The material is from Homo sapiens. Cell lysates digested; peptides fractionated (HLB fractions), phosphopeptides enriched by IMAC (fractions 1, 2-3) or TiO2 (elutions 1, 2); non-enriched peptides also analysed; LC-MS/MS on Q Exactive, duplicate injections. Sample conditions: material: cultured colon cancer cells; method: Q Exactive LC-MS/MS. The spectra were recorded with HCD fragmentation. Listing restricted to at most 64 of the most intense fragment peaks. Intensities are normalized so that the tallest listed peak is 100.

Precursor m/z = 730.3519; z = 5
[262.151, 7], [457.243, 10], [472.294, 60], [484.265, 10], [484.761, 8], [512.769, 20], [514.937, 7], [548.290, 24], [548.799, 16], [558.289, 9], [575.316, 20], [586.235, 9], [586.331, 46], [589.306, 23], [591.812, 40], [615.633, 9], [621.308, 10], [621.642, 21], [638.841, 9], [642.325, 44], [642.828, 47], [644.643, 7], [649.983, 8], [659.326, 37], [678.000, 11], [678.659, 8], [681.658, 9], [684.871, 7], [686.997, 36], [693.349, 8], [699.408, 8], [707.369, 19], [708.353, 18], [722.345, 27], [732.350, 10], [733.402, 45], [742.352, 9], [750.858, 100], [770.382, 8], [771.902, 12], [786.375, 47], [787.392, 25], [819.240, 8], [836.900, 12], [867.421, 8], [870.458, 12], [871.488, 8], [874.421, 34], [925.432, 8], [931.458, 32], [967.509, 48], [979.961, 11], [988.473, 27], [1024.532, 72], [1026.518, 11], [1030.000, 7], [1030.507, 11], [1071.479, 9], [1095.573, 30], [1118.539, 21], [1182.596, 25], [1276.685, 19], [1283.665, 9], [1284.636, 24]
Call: KGLTEGLHGFHVHEFGDNTAGC[Carbamidomethyl]TSAGPHFNPLSR
Estimated confidence: 0.99
Chemical formula: C159H235N49O49S
Calculated monoisotopic mass: 3646.7124 Da
Matched intensity: 73%
Cleavages seen: 21 of 33
Protein: Superoxide dismutase [Cu-Zn] (SOD1, P00441)
Stretches of unproven order: K1-G6, H8-H11, G16-D17, F29-N30, P31-L32, S33-R34
Ion assignments:
- 262.151: y(2)
- 472.294: y(4)
- 733.402: y(6)
- 870.458: y(7)
- 967.509: y(8)
- 484.265: y(8) 2+
- 1024.532: y(9)
- 512.769: y(9) 2+
- 1095.573: y(10)
- 548.290: y(10) 2+
- 1182.596: y(11)
- 591.812: y(11) 2+
- 1283.665: y(12)
- 642.325: y(12) 2+
- 722.345: y(13) 2+
- 750.858: y(14) 2+
- 786.375: y(15) 2+
- 836.900: y(16) 2+
- 979.961: y(19) 2+
- 586.331: b(6)
- 699.408: b(7)
- 589.306: b(11) 2+
- 1276.685: b(12)
- 638.841: b(12) 2+
- 707.369: b(13) 2+
- 771.902: b(14) 2+
- 514.937: b(14) 3+
- 931.458: b(17) 2+
- 621.308: b(17) 3+
- 988.473: b(18) 2+
- 659.326: b(18) 3+
- 742.352: y(14)-NH3 2+
- 1030.000: b(19)-H2O 2+
- 621.642: b(17) 3+ iso1
- 642.828: y(12) 2+ iso1
- 1030.507: b(19)-H2O 2+ iso1